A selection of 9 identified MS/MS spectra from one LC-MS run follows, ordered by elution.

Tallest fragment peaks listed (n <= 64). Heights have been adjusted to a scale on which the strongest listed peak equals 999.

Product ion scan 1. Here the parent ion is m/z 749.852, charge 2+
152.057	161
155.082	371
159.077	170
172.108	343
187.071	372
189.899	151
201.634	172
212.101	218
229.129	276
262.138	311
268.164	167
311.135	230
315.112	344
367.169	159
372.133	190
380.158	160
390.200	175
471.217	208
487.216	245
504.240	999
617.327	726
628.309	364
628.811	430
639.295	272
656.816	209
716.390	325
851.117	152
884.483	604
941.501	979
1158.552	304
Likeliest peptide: DAGPGC[+57.0215]GPAVINQDK
Match confidence: secure
Matched intensity: 80%
From protein: PhnB-like domain-containing protein (Rmet_5925, Q1LAP2)
Organism: Cupriavidus metallidurans
Marked peaks: 262.138 = y2; 390.200 = y3; 504.240 = y4; 617.327 = y5; 716.390 = y6; 884.483 = y8; 941.501 = y9; 1158.552 = y11; 628.309 = y12²⁺; 656.816 = y13²⁺; 187.071 = b2; 487.216 = y4-NH3; 380.158 = b5-H2O; 159.077 = a2; 155.082 = internal GP; 212.101 = internal GPG; 268.164 = internal PAV; 315.112 = internal PGC[+57.0215]; 372.133 = internal GPGC[+57.0215]; 471.217 = internal INQD; 628.811 = y12²⁺ iso1

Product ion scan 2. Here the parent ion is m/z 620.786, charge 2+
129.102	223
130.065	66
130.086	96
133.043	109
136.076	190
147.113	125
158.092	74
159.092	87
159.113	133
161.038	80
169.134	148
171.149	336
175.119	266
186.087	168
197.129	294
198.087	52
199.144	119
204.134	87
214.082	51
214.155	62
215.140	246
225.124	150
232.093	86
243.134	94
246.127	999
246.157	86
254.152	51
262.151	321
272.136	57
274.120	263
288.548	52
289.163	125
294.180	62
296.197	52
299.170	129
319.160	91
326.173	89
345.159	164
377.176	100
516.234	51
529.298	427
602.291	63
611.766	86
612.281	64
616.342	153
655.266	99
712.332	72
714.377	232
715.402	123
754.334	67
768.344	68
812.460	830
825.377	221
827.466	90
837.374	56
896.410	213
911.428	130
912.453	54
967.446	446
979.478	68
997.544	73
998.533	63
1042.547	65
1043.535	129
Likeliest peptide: C[+57.0215]IAAGIYDDSR
Match confidence: secure
Matched intensity: 36%
From protein: Transcriptional regulator, IclR family (Rmet_1205, Q1LP35)
Organism: Cupriavidus metallidurans
Marked peaks: 175.119 = y1; 262.151 = y2; 377.176 = y3; 655.266 = y5; 768.344 = y6; 825.377 = y7; 896.410 = y8; 967.446 = y9; 274.120 = b2; 345.159 = b3; 158.092 = y1-NH3; 133.043 = a1; 246.127 = a2; 136.076 = imm Y

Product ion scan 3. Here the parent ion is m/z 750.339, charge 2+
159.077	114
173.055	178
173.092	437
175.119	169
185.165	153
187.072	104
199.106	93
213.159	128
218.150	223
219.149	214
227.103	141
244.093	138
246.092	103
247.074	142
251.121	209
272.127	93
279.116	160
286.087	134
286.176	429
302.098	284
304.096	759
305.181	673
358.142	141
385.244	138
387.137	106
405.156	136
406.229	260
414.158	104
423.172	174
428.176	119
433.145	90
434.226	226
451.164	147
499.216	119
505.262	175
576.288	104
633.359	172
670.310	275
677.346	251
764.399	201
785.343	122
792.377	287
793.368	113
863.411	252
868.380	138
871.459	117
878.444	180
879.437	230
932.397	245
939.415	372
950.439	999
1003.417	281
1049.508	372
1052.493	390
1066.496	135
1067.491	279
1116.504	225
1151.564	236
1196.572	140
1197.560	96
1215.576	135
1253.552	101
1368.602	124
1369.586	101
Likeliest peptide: GDMFVSADTAAESAK
Match confidence: secure
Matched intensity: 36%
From protein: sulfate adenylyltransferase (cysN, Q1LJJ1)
Organism: Cupriavidus metallidurans
Marked peaks: 218.150 = y2; 305.181 = y3; 434.226 = y4; 505.262 = y5; 677.346 = y7; 792.377 = y8; 863.411 = y9; 950.439 = y10; 1049.508 = y11; 1196.572 = y12; 173.055 = b2; 304.096 = b3; 451.164 = b4; 286.087 = b3-H2O; 423.172 = a4

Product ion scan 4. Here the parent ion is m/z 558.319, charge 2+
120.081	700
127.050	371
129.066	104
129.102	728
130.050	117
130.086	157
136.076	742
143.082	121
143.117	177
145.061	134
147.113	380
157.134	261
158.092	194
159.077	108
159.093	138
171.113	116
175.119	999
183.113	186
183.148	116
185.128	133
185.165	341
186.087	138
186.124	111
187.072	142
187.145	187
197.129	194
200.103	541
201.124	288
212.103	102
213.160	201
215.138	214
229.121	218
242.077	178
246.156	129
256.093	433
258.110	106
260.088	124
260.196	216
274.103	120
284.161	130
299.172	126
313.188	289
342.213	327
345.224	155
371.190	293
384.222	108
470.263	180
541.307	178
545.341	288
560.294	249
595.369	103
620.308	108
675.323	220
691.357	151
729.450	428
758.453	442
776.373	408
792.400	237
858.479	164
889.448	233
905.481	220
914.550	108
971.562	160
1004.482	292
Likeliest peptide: GSEIGAEIVLK
Match confidence: secure
Matched intensity: 19%
From protein: Uridylate kinase (pyrH, Q1LNF6)
Organism: Cupriavidus metallidurans
Marked peaks: 147.113 = y1; 260.196 = y2; 729.450 = y7; 145.061 = b2; 274.103 = b3; 129.102 = y1-H2O; 130.086 = y1-NH3; 127.050 = b2-H2O; 256.093 = b3-H2O
Likely co-fragmented peptide: LDLTDAQWR [z=2] - 175.119 = y1; 560.294 = y4; 675.323 = y5; 776.373 = y6; 889.448 = y7; 1004.482 = y8

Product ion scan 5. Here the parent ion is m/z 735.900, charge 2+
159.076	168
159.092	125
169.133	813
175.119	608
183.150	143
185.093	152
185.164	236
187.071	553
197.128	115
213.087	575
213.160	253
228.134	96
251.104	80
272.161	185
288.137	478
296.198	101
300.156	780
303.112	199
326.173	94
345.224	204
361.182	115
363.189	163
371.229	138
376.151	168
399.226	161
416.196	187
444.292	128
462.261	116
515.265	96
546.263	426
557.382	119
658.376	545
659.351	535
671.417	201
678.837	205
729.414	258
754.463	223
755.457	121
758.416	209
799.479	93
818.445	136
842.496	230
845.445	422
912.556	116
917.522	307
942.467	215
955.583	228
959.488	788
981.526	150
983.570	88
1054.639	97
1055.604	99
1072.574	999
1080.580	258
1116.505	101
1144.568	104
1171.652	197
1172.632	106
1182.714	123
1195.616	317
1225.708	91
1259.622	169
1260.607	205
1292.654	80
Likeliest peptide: GELVLNSVLGQADR
Match confidence: secure
Matched intensity: 45%
From protein: Beta-lactamase family protein (Rmet_5786, Q1LB31)
Organism: Cupriavidus metallidurans
Marked peaks: 175.119 = y1; 361.182 = y3; 546.263 = y5; 659.351 = y6; 758.416 = y7; 845.445 = y8; 959.488 = y9; 1072.574 = y10; 1171.652 = y11; 187.071 = b2; 300.156 = b3; 399.226 = b4; 942.467 = y9-NH3; 159.076 = a2; 272.161 = a3; 371.229 = a4; 185.164 = internal LV-CO; 213.160 = internal LV; 228.134 = internal LN
Likely co-fragmented peptide: IPDYYM[+15.9949]NLVAVR [z=2] - 326.173 = b3; 345.224 = y3; 444.292 = y4; 671.417 = y6

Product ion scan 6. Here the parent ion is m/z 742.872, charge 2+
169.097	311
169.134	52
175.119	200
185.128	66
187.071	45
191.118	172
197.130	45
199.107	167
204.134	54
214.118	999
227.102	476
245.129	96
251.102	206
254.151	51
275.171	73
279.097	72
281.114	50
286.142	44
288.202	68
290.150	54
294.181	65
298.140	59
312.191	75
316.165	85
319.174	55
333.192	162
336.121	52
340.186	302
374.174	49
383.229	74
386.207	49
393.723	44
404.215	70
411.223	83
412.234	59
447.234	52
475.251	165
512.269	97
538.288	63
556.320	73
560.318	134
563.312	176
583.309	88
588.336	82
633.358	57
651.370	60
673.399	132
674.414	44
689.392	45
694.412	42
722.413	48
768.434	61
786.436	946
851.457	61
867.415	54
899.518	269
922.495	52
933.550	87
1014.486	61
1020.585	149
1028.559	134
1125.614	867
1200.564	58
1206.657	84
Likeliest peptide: DYGESFLILQSGR
Match confidence: probable
Matched intensity: 14%
From protein: Glutamate and aspartate transporter subunit periplasmic-binding component of ABC superfamily (gltI, Q1LRJ8)
Organism: Cupriavidus metallidurans
Marked peaks: 175.119 = y1; 319.174 = y3; 447.234 = y4; 560.318 = y5; 673.399 = y6; 933.550 = y8; 1020.585 = y9; 1206.657 = y11; 279.097 = b2; 336.121 = b3; 251.102 = a2
Likely co-fragmented peptide: AAAFPELPTIAEAGK [z=2] - 204.134 = y2; 214.118 = b3; 275.171 = y3; 404.215 = y4; 475.251 = y5; 588.336 = y6; 786.436 = y8; 899.518 = y9; 1028.559 = y10; 1125.614 = y11

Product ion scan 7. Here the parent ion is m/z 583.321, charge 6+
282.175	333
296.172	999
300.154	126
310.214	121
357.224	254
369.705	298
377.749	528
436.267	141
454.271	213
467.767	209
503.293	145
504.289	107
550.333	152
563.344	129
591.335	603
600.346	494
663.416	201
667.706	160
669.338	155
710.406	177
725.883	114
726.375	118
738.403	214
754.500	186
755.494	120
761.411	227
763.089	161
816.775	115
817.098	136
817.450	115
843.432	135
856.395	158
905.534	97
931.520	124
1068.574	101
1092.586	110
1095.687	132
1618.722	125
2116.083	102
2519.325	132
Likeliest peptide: RLSPHFPVLYTGQHGLVAHEC[+57.0215]ILDLRPLQK
Match confidence: probable
Matched intensity: 59%
From protein: Glycine dehydrogenase (decarboxylating) (gcvP, Q1LHM2)
Organism: Cupriavidus metallidurans
Marked peaks: 754.500 = y6; 377.749 = y6²⁺; 1095.687 = y9; 761.411 = y12²⁺; 931.520 = y16²⁺; 1092.586 = y19²⁺; 816.775 = y21³⁺; 357.224 = b3; 454.271 = b4; 591.335 = b5; 296.172 = b5²⁺; 738.403 = b6; 369.705 = b6²⁺; 467.767 = b8²⁺; 436.267 = b4-H2O; 817.450 = b7-H2O; 563.344 = a5; 710.406 = a6; 310.214 = internal PVL

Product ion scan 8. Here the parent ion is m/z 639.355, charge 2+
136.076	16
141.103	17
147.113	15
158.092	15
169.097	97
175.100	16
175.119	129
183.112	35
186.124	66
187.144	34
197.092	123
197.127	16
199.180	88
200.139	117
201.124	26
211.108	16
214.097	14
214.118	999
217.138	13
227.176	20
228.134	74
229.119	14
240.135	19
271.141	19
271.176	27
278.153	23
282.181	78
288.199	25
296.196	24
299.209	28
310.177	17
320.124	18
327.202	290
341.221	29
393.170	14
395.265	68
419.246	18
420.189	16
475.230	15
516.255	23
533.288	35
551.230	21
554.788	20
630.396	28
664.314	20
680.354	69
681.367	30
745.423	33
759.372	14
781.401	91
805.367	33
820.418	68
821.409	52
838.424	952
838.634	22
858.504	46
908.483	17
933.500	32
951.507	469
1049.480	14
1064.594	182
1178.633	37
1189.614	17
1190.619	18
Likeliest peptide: VNLIGTFNMIR
Match confidence: secure
Matched intensity: 81%
From protein: Short-chain alcohol dehydrogenase/3-hydroxyacyl-CoA dehydrogenase (Rmet_0531, Q1LR09)
Organism: Cupriavidus metallidurans
Marked peaks: 175.119 = y1; 288.199 = y2; 419.246 = y3; 533.288 = y4; 680.354 = y5; 781.401 = y6; 838.424 = y7; 951.507 = y8; 1064.594 = y9; 1178.633 = y10; 214.118 = b2; 327.202 = b3; 745.423 = b7; 158.092 = y1-NH3; 271.176 = y2-NH3; 516.255 = y4-NH3; 820.418 = y7-H2O; 933.500 = y8-H2O; 197.092 = b2-NH3; 310.177 = b3-NH3; 186.124 = a2; 299.209 = a3; 199.180 = internal LI-CO; 200.139 = internal NL-CO; 227.176 = internal LI; 228.134 = internal NL; 341.221 = internal NLI; 420.189 = internal GTFN

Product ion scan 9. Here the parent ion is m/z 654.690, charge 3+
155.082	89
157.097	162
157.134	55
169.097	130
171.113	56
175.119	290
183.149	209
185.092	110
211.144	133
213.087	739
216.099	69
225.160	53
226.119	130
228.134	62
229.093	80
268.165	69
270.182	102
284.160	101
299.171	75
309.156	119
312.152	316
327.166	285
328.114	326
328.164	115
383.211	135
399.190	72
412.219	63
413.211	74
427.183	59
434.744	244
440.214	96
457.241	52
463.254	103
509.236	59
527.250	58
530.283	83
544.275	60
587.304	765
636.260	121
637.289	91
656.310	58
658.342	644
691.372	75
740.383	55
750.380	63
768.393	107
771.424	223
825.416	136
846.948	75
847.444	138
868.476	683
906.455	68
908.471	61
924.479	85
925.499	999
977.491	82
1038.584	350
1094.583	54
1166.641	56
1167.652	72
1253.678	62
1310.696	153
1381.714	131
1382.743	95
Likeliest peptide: VGLPDVAGSQLGPLAGFAHR
Match confidence: secure
Matched intensity: 70%
From protein: Betaine aldehyde dehydrogenase, NAD-dependent (betB, Q1LEY1)
Organism: Cupriavidus metallidurans
Marked peaks: 175.119 = y1; 383.211 = y3; 530.283 = y4; 587.304 = y5; 658.342 = y6; 771.424 = y7; 868.476 = y8; 434.744 = y8²⁺; 925.499 = y9; 463.254 = y9²⁺; 1038.584 = y10; 1166.641 = y11; 1253.678 = y12; 1310.696 = y13; 691.372 = y14²⁺; 846.948 = y17²⁺; 157.097 = b2; 270.182 = b3; 924.479 = b10; 1094.583 = b12; 908.471 = y9-NH3; 155.082 = internal GP; 171.113 = internal GL; 183.149 = internal LP-CO; 185.092 = internal PD-CO; 211.144 = internal LP; 213.087 = internal PD; 216.099 = internal SQ; 228.134 = internal VAG; 268.165 = internal GLP; 299.171 = internal QLG; 440.214 = internal PDVAG; 527.250 = internal PDVAGS; 847.444 = y17²⁺ iso1; 1167.652 = y11 iso1

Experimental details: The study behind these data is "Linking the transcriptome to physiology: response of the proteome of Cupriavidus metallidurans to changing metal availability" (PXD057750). Derived from Cupriavidus metallidurans CH34. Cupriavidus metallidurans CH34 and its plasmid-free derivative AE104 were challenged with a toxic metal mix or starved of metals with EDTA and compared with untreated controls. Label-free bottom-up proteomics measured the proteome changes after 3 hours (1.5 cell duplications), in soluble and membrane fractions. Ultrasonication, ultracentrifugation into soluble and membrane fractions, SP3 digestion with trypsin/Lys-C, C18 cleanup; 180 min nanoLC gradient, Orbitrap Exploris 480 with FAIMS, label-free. Recorded for this sample: medium: Tris-buffered mineral salt medium with sodium gluconate. Digestion of the proteins employed trypsin. Recorded with HCD fragmentation (instrument: Orbitrap Exploris 480).